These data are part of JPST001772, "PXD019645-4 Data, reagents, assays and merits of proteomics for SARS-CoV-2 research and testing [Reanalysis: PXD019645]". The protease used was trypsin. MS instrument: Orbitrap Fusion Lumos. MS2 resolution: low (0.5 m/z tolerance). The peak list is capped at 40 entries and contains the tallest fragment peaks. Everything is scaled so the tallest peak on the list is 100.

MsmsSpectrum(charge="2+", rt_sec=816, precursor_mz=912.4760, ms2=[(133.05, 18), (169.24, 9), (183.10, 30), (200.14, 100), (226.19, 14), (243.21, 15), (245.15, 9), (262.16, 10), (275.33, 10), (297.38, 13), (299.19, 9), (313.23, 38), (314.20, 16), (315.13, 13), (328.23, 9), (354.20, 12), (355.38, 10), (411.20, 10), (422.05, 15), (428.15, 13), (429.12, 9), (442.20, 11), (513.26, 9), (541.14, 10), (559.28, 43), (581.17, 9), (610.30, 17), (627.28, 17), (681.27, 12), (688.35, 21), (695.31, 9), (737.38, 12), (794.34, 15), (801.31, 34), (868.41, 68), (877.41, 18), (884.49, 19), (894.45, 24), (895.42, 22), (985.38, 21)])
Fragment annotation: y2 (262.16), y3 (422.05), y4 (559.28), y5 (688.35), y6 (801.31), y8 (985.38), b2 (200.14), b3 (313.23), b4 (442.20), b5 (513.26), b6 (627.28), y2-NH3 (245.15), b2-NH3 (183.10), b6-NH3 (610.30)
Putative IDs: {"AQIEANIVALLEHC[+57.0215]SR": "very high, 99%"}
Elemental formula: C77H130N24O25S
Precursor error: +0.8 ppm
Matched intensity: 48%
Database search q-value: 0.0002
Observed mass: 1822.937 Da
Stretches of unproven order: A1-Q2, I7-V8, A9-L10, S15-R16